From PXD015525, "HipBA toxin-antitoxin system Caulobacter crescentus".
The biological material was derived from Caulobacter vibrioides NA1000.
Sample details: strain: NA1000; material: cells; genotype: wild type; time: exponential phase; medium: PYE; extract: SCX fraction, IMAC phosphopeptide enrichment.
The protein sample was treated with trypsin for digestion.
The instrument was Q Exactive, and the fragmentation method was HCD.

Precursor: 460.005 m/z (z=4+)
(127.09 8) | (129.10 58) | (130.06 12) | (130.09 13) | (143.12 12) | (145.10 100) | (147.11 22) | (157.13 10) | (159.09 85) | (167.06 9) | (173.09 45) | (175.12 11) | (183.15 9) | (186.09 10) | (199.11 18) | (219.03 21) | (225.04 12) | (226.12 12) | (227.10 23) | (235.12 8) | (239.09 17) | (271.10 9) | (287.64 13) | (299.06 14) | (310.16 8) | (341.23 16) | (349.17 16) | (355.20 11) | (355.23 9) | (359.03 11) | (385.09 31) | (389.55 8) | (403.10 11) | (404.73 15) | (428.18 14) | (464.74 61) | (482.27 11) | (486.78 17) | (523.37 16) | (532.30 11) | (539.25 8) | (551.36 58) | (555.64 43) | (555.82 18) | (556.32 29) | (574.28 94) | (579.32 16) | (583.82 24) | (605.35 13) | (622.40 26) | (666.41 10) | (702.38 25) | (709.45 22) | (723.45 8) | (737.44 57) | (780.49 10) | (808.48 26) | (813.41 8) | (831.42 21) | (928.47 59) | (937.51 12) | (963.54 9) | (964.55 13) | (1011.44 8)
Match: TAALRPLWPEKPQSDK, 0.99
Modifications: none
Molecular formula: C83H133N23O24
Theoretical neutral mass: 1835.9894 Da
Share of listed intensity explained: 55%
Protein: Glycosyl hydrolase (CCNA_02102, A0A0H3C8Z0)
Position in protein: 312-327
Organism: Caulobacter vibrioides
Residues whose order the peaks leave open: A3-L7, P12-Q13, S14-D15
Marked peaks:
* 145.10 = a2
* 574.28 = y5
* 159.09 = immonium W
* 464.74 = y8 2+
* 928.47 = y8
* 129.10 = y1-H2O
* 173.09 = b2
* 555.64 = y14 3+
* 702.38 = y6
* 227.10 = internal PE
* 147.11 = y1
* 831.42 = y7
* 199.11 = internal PE-CO
* 349.17 = y3
* 579.32 = y15 3+
* 341.23 = internal ALR
* 428.18 = internal PQSD
* 130.09 = y1-NH3
* 287.64 = y5 2+
* 226.12 = b3-H2O
* 355.20 = internal PEK
* 310.16 = y8 3+
* 723.45 = b7
* 813.41 = y7-H2O